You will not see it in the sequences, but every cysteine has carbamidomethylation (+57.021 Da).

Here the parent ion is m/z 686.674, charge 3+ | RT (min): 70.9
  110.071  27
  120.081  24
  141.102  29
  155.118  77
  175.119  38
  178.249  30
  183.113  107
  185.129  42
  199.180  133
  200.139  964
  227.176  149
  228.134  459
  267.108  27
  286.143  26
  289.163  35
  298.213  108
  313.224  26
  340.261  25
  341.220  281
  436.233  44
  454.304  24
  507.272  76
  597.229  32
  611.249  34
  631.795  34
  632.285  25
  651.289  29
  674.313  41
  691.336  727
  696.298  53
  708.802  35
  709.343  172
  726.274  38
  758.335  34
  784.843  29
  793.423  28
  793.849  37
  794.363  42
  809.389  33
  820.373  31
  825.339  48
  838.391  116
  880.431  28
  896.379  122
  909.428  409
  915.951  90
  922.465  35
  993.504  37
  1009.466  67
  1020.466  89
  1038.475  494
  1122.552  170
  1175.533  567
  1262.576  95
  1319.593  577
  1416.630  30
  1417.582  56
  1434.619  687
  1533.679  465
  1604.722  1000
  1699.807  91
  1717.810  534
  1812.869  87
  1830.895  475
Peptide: NILIAVDGSHEAEW(+15.99)AFNR
Posterior probability: 0.90
PTMs: oxidation on W14 | Chemical formula: C91H136N26O29 | Intensity explained: 83% | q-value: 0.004 | Protein: Putative universal stress protein SAV1710 (SAV1710, Q99TF3) | Position in protein: 6-23 | Observed mass: 2057.000 Da
Explained peaks: 110.071: H immonium, 120.081: F immonium, 175.119: y1, 185.129: internal IA, 199.180: internal IL-CO, 200.139: a2, 227.176: internal IL, 228.134: b2, 286.143: internal AVD, 289.163: y2, 298.213: internal LIA, 313.224: a3, 340.261: internal ILI, 341.220: b3, 436.233: y3, 454.304: b4, 507.272: y4, 631.795: y10++, 651.289: y11-H2O++, 708.802: y12-H2O++, 709.343: y5, 758.335: y13-H2O++, 793.849: y14-H2O++, 794.363: y14-NH3++, 820.373: y6-H2O, 838.391: y6, 909.428: y7, 915.951: y16++, 1020.466: y8-H2O, 1038.475: y8, 1175.533: y9, 1262.576: y10, 1319.593: y11, 1417.582: y12-NH3, 1434.619: y12, 1533.679: y13, 1604.722: y14, 1699.807: y15-H2O, 1717.810: y15, 1812.869: y16-H2O, 1830.895: y16

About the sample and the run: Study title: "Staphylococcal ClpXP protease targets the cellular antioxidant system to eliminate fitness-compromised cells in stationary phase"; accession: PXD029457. The material is from Staphylococcus aureus. 100 µg protein reduced (DTT), alkylated (iodoacetamide), trypsin digested, C18 cleaned; 500 ng on 50 cm PepMap C18 nanoLC, 155 min gradient; Orbitrap Fusion Lumos DDA, HCD, MS1 120k, MS2 30k. The sample was digested using trypsin. Instrument of acquisition: Orbitrap Fusion Lumos.